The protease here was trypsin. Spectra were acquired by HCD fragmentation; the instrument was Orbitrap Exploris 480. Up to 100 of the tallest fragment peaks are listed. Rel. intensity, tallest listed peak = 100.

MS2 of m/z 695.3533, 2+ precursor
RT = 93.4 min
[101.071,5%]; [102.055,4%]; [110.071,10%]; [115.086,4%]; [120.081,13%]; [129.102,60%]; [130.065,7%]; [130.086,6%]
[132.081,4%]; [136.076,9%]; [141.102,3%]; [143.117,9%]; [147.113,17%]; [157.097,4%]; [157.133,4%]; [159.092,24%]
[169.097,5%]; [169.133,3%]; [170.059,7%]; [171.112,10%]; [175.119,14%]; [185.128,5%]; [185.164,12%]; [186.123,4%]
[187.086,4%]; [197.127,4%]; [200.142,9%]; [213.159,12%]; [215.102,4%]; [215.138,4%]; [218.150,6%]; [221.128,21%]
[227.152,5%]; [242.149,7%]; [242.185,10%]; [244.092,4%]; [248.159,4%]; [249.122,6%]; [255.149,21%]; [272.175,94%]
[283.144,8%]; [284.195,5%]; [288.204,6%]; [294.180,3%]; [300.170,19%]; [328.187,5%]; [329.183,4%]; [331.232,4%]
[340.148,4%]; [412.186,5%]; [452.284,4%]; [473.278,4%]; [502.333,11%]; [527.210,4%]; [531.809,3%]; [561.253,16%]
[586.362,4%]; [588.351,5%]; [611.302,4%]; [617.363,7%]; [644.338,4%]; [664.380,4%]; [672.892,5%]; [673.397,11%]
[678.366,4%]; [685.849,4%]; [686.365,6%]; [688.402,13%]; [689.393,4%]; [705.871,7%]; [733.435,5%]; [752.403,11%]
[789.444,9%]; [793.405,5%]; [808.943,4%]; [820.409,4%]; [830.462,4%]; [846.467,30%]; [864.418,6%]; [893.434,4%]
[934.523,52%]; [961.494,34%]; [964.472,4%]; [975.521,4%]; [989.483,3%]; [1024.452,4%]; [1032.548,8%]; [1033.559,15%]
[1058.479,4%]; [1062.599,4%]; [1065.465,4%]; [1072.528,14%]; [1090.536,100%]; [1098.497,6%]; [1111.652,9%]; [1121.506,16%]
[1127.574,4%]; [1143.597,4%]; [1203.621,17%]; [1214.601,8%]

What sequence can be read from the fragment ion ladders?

The neutral mass is 1388.692 Da for the 2+ precursor at m/z 695.3533.

Beginning at water plus a proton (19.018), read the y ions from the C-terminus:
y1 175.119: +156.101 = R
y2 288.204: +113.085 = L/I
y4 502.333: +214.129 = a gap, perhaps L/I + T
y5 617.363: +115.030 = D
y6 688.402: +71.039 = A
y7 789.444: +101.042 = T
y8 846.467: +57.023 = G
y9 961.494: +115.027 = D
y10 1090.536: +129.042 = E
y11 1203.621: +113.085 = L/I
The last y ion falls 186.08 short of MH+, which corresponds to W

Together the steps give WLEDGTAD[214.129]LR, with each open stretch written as its mass. Leu and Ile weigh the same, so both are written L.

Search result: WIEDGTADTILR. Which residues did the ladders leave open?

214.129 = TI (calculated 214.132)
The peptide's calculated mass is 1388.694 Da.

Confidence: secure
Annotated peaks: 1090.536 = y10, 272.175 = a2, 961.494 = y9, 846.467 = y8, 159.092 = imm W, 300.170 = b2, 1203.621 = y11, 1072.528 = y10-18, 175.119 = y1, 688.402 = y6, 502.333 = y4, 789.444 = y7, 617.363 = y5, 288.204 = y2, 102.055 = imm E